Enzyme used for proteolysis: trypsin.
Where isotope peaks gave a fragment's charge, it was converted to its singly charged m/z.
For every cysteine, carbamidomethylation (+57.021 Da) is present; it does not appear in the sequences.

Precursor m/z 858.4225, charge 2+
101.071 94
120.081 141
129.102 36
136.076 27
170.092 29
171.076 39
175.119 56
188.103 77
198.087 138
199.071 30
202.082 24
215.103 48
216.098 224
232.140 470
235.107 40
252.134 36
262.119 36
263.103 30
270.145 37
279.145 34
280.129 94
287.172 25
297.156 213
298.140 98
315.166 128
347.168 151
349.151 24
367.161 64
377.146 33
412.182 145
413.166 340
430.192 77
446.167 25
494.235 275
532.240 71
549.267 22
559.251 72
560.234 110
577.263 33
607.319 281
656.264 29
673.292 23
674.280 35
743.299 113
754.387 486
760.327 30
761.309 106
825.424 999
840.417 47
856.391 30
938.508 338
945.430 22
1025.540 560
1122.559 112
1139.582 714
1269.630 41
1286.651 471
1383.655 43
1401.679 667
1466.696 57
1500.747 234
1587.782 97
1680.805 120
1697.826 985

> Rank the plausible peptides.
QSVDFNSIAFLFDGR, 0.99

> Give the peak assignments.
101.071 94 a1
120.081 141 F immonium
129.102 36 unassigned
136.076 27 unassigned
170.092 29 unassigned
171.076 39 unassigned
175.119 56 y1
188.103 77 a2
198.087 138 b2-H2O
199.071 30 b2-NH3
202.082 24 int(NS)
215.103 48 int(VD)
216.098 224 b2
232.140 470 y2
235.107 40 int(DF-CO)
252.134 36 unassigned
262.119 36 int(FN)
263.103 30 int(DF)
270.145 37 unassigned
279.145 34 unassigned
280.129 94 unassigned
287.172 25 a3
297.156 213 b3-H2O
298.140 98 b3-NH3
315.166 128 b3
347.168 151 y3
349.151 24 int(FNS)
367.161 64 unassigned
377.146 33 int(DFN)
412.182 145 b4-H2O
413.166 340 b4-NH3
430.192 77 b4
446.167 25 unassigned
494.235 275 y4
532.240 71 unassigned
549.267 22 a5
559.251 72 b5-H2O
560.234 110 b5-NH3
577.263 33 b5
607.319 281 y5
656.264 29 unassigned
673.292 23 b6-H2O
674.280 35 b6-NH3
743.299 113 unassigned
754.387 486 y6
760.327 30 b7-H2O
761.309 106 b7-NH3
825.424 999 y7
840.417 47 unassigned
856.391 30 unassigned
938.508 338 y8
945.430 22 b9-NH3
1025.540 560 y9
1122.559 112 y10-NH3
1139.582 714 y10
1269.630 41 y11-NH3
1286.651 471 y11
1383.655 43 y12-H2O
1401.679 667 y12
1466.696 57 b13-H2O
1500.747 234 y13
1587.782 97 y14
1680.805 120 unassigned
1697.826 985 unassigned

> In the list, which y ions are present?
y1, y2, y3, y4, y5, y6, y7, y8, y9, y10, y11, y12, y13 and y14.